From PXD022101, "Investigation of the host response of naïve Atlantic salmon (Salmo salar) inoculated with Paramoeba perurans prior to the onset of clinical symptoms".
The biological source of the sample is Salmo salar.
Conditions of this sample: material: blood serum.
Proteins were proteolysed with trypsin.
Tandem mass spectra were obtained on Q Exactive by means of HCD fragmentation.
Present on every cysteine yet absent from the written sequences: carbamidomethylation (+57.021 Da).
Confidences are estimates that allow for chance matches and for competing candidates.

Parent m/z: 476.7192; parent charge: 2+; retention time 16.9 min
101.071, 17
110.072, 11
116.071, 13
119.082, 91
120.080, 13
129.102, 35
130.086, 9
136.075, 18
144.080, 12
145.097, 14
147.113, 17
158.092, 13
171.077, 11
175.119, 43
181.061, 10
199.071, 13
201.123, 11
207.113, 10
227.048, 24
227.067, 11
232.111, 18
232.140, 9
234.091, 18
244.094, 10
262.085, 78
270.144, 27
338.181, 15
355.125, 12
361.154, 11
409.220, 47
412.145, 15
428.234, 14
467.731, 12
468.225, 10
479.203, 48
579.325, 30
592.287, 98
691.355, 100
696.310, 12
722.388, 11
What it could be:
1. TCVLSCGR | 99%
Monoisotopic mass: 951.4266 Da | Bonds covered: 5 of 7 | Protein's organism: Salmo salar | Measured neutral mass: 951.424 Da
Fragment annotation: 158.092 = y1-NH3 | 175.119 = y1 | 201.123 = int(LS) | 232.140 = y2 | 234.091 = a2 | 262.085 = b2 | 361.154 = b3 | 479.203 = y4 | 592.287 = y5 | 691.355 = y6